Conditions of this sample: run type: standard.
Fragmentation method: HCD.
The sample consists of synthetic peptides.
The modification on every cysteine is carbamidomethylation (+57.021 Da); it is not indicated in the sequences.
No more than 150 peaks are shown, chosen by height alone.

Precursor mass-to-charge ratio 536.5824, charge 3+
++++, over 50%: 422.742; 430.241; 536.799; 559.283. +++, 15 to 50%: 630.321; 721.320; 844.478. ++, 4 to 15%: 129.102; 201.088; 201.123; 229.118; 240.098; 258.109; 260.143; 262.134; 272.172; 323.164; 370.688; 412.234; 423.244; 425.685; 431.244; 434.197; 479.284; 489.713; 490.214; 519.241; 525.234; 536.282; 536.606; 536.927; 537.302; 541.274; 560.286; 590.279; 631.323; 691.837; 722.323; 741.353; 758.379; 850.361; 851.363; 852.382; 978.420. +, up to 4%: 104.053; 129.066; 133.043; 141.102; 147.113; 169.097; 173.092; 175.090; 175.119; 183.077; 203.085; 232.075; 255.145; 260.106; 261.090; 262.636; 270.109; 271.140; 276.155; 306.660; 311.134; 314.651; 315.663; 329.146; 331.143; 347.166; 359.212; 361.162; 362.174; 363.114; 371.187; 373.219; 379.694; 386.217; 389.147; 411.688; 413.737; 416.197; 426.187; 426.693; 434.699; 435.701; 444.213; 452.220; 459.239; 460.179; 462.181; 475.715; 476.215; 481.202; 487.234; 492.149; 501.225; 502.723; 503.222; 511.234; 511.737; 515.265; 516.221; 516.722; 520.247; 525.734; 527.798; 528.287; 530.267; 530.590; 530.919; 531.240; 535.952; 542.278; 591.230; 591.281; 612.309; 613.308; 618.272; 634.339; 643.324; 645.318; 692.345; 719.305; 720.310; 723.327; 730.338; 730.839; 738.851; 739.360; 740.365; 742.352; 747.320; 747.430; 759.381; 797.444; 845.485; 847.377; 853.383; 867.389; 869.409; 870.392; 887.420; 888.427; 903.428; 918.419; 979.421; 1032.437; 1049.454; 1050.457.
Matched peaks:
mz,ion
175.119,y1
272.172,y2
373.219,y3
430.241,y4
559.283,y5
630.321,y6
315.663,y6++
758.379,y7
379.694,y7++
887.420,y8
444.213,y8++
738.851,y13++
260.143,b2
359.212,b3
519.241,b4
590.279,b5
721.320,b6
361.162,b6++
850.361,b7
425.685,b7++
978.420,b8
489.713,b8++
1049.454,b9
525.234,b9++
255.145,y2-NH3
412.234,y4-H2O
541.274,y5-H2O
271.140,y5-H2O++
612.309,y6-H2O
306.660,y6-H2O++
740.365,y7-H2O
741.353,y7-NH3
370.688,y7-H2O++
869.409,y8-H2O
870.392,y8-NH3
435.701,y8-NH3++
730.338,y13-NH3++
481.202,b8-NH3++
1032.437,b9-NH3
516.722,b9-NH3++
173.092,int AE-CO
175.090,int AM-CO
183.077,int AE-H2O
201.088,int AE
203.085,int AM
232.075,int CA
240.098,int EQ-H2O
258.109,int EQ
260.106,int VC
261.090,int ME
311.134,int EQA-H2O
329.146,int EQA
331.143,int VCA
363.114,int CAM
389.147,int MEQ
459.239,int KVCA
462.181,int VCAM
104.053,imm(M)
133.043,imm(C(cam))
371.187,y7-H2O++ M+1
426.187,b7++ M+1
431.244,y4 M+1
490.214,b8++ M+1
520.247,b4 M+1
525.734,b9++ M+1
542.278,y5-H2O M+1
560.286,y5 M+1
591.281,b5 M+1
613.308,y6-H2O M+1
631.323,y6 M+1
722.323,b6 M+1
723.327,b6 M+2
730.839,y13-NH3++ M+1
742.352,y7-NH3 M+1
759.381,y7 M+1
851.363,b7 M+1
888.427,y8 M+1
979.421,b8 M+1
1050.457,b9 M+1
Best hit: MKVCAMEQAEGTPR, probability 0.99
Molecular formula: C64H110N20O22S3
Error: -0.7 ppm
Intensity explained: 52%
Bond coverage: 13 of 13
Observed mass: 1606.725 Da
Order not shown by the fragments: none